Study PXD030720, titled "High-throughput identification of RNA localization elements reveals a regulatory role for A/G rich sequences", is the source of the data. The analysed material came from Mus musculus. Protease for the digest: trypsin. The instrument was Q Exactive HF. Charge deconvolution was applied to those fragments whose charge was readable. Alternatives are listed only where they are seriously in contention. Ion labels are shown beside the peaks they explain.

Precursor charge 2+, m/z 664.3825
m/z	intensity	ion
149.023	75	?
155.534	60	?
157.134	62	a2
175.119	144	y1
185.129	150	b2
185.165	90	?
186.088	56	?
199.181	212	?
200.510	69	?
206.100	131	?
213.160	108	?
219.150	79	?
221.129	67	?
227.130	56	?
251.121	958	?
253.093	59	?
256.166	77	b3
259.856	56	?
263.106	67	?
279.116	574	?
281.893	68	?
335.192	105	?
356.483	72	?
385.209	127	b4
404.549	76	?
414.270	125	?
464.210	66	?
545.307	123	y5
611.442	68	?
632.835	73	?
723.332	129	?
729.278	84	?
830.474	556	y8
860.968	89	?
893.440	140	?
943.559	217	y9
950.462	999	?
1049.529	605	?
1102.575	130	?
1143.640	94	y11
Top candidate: LAAELTALGALER (high, 99%)
PTMs: none
Molecular formula: C58H102N16O19
Monoisotopic mass: 1326.7507 Da
Mass error: -0.2 ppm
Intensity explained: 22%
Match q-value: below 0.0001
From protein: Family with sequence similarity 98, member C (Fam98c, E9PYD1)
Organism: Mus musculus